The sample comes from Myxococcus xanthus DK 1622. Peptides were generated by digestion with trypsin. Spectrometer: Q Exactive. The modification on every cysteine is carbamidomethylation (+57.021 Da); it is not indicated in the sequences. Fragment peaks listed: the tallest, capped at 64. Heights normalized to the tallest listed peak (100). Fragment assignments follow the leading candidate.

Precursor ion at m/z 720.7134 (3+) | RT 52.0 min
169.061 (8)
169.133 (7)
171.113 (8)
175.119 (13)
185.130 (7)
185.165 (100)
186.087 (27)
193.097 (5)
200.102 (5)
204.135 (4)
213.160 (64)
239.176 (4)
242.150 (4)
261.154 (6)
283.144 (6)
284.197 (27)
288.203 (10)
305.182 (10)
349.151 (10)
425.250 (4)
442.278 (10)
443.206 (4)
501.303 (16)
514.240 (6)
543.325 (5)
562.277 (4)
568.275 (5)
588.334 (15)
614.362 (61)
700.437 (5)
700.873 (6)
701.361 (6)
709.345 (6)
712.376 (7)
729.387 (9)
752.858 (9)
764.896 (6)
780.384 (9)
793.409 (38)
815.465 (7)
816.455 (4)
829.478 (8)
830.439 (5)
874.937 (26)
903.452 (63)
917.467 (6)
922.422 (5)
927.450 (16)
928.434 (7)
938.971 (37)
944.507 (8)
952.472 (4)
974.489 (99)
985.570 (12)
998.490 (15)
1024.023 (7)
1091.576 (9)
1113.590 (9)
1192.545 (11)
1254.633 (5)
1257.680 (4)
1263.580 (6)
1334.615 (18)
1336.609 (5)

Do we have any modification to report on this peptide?
Yes, this peptide has deamidation on N15.

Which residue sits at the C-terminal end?
R = arginine.

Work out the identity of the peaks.
y1 = 175.119, y4 = 442.278, y5 = 543.325, y6 = 614.362, y7 = 729.387, y8 = 830.439, y9 = 917.467, y11 = 1113.590, y13(2+) = 700.873, y14(2+) = 764.896, y15(2+) = 793.409, y16(2+) = 874.937, y17(2+) = 903.452, y18(2+) = 938.971, y19(2+) = 974.489, y20(2+) = 1024.023, b2 = 213.160, b3 = 284.197, y4-NH3 = 425.250, a2 = 185.165, int(VA) = 171.113, int(GQ) = 186.087, int(AAG) = 200.102, int(VAA) = 242.150, int(YGQ) = 349.151

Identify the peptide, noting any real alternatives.
LVAAGYGQMRPVSTN[+0.9840]ATPLGR
Certainty: 99%

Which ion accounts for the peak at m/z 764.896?
Identity of m/z 764.896: y14(2+) - the last 14 residues (QMRPVSTNATPLGR), charge 2+.

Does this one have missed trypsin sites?
No site was missed.

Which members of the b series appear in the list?
b2 and b3.